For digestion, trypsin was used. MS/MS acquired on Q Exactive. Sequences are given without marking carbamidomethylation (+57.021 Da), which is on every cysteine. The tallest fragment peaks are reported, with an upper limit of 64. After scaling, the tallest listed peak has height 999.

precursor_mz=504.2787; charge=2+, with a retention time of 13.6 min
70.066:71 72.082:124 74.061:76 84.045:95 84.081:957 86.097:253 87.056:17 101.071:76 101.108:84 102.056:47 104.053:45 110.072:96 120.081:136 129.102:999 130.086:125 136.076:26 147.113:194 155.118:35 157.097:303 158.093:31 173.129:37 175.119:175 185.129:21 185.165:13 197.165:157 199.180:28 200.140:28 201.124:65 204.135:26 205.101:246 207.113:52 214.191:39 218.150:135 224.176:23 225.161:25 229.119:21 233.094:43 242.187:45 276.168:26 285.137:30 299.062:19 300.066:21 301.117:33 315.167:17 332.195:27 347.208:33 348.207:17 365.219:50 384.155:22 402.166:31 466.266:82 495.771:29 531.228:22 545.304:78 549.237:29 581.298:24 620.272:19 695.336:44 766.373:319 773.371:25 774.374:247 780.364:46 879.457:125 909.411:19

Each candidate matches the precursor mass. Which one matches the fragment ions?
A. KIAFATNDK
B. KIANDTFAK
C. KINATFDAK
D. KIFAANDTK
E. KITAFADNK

Candidate B: KIANDTFAK.

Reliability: secure
Peak identities:
| m/z | ion |
|---|---|
| 147.11 | y1 |
| 218.15 | y2 |
| 365.22 | y3 |
| 466.27 | y4 |
| 581.30 | y5 |
| 695.34 | y6 |
| 766.37 | y7 |
| 879.46 | y8 |
| 242.19 | b2 |
| 129.10 | y1-H2O |
| 130.09 | y1-NH3 |
| 200.14 | y2-H2O |
| 201.12 | y2-NH3 |
| 347.21 | y3-H2O |
| 224.18 | b2-H2O |
| 225.16 | b2-NH3 |
| 101.11 | a1 |
| 214.19 | a2 |
| 495.77 | prec-NH3²⁺ |
| 301.12 | AND internal |
| 74.06 | immonium T |
| 84.08 | immonium K-NH3 |
| 86.10 | immonium L/I |
| 87.06 | immonium N |
| 120.08 | immonium F |